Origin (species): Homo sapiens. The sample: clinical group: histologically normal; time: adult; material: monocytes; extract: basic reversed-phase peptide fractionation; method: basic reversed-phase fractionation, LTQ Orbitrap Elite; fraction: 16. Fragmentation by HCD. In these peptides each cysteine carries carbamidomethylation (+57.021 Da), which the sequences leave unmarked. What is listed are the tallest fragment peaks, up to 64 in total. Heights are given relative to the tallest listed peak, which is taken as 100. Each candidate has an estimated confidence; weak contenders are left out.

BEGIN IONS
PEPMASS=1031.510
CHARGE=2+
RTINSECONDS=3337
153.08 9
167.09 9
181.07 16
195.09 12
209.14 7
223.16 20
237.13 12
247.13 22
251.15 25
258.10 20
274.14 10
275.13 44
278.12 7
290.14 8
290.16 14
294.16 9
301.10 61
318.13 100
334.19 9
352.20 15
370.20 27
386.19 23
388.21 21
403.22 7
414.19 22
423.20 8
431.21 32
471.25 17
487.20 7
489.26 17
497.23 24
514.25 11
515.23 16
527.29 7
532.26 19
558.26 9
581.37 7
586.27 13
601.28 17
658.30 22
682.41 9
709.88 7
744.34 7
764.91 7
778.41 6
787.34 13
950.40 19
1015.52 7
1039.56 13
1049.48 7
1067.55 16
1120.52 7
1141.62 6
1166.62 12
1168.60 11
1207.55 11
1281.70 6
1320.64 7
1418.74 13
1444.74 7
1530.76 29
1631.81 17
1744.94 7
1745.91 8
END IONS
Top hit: (+43.01)-HHITPLLSAVYEGHVSCV, 0.99
Modified residues: carbamylation on the N-terminus
Backbone bonds with an ion: 13 of 17
Protein match: Myotrophin (MTPN, P58546)
Protein positions: 67-84
Neutral mass: 2061.005 Da
Stretches of unproven order: P5-L6, H14-S16, C17-V18
Peak assignments: a1+ = 153.08 | b1+ = 181.07 | y2+ = 278.12 | a2+ = 290.14 | GHV internal = 294.16 | b2+ = 318.13 | HIT-H2O internal = 334.19 | HIT internal = 352.20 | a3+ = 403.22 | EGHV internal = 423.20 | b3+ = 431.21 | YEGH internal = 487.20 | b4-H2O+ = 514.25 | b4+ = 532.26 | PLLSAV internal = 581.37 | y5+ = 601.28 | y6+ = 658.30 | y7+ = 787.34 | y8+ = 950.40 | y9+ = 1049.48 | y10+ = 1120.52 | y11+ = 1207.55 | y12+ = 1320.64 | y14+ = 1530.76 | y15+ = 1631.81